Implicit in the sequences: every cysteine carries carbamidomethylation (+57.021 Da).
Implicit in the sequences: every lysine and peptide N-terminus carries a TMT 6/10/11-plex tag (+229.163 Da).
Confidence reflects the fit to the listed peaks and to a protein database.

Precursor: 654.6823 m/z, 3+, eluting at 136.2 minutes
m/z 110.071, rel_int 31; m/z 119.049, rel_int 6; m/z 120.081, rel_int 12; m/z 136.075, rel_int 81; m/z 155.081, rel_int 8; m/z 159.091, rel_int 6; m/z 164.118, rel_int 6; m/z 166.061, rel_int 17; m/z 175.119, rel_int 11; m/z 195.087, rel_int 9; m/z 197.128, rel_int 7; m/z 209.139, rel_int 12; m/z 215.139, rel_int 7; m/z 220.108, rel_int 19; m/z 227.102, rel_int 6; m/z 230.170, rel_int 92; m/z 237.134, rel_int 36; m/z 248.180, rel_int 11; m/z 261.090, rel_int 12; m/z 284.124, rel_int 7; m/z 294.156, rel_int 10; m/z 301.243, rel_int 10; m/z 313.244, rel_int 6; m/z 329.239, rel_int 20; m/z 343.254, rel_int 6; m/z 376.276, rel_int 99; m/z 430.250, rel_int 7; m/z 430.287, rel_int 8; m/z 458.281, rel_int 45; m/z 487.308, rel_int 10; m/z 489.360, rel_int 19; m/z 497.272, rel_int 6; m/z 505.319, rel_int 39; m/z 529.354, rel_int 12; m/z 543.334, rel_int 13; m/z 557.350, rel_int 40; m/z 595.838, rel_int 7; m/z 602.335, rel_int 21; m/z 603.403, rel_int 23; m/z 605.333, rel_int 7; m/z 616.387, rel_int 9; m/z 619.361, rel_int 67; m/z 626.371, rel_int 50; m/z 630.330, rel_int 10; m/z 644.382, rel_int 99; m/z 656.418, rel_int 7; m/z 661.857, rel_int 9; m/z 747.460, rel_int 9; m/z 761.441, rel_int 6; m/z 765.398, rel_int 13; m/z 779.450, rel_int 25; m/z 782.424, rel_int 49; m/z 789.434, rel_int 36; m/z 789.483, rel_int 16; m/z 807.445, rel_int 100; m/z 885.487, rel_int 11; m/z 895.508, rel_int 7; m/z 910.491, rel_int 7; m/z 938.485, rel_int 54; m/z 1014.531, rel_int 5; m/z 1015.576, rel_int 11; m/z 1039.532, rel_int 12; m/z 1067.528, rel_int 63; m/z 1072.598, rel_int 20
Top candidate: VEVSYMEIYNEK - firm, 99%
Formula: C83[13C]8H142N16[15N]2O27S; Calculated mass: 1961.0222 Da; Precursor mass error: +1.5 ppm; Bonds covered: 11 of 11; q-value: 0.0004; Neutral mass: 1961.025 Da
Fragment assignments:
136.075	imm Y
230.170	whole tag
261.090	int(ME)
301.243	a_1
329.239	b_1
376.276	y_1
430.287	a_2
458.281	b_2
487.308	y_2-H2O
505.319	y_2
529.354	a_3
557.350	b_3
602.335	y_3-NH3
616.387	a_4
619.361	y_3
626.371	b_4-H2O
644.382	b_4
765.398	y_4-NH3
779.450	a_5
782.424	y_4
789.434	b_5-H2O
807.445	b_5
895.508	y_5
910.491	a_6
938.485	b_6
1039.532	a_7
1067.528	b_7

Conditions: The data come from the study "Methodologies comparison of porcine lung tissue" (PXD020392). The biological source of the sample is Sus scrofa domesticus. Sample details: material: lung tissue; tmt mix: control and hydrogen sulfide inhalation lung samples; fraction: fraction 4. Proteins were cut into peptides with trypsin. The peptide ions were fragmented by HCD; the mass spectrometer was Orbitrap Fusion Lumos.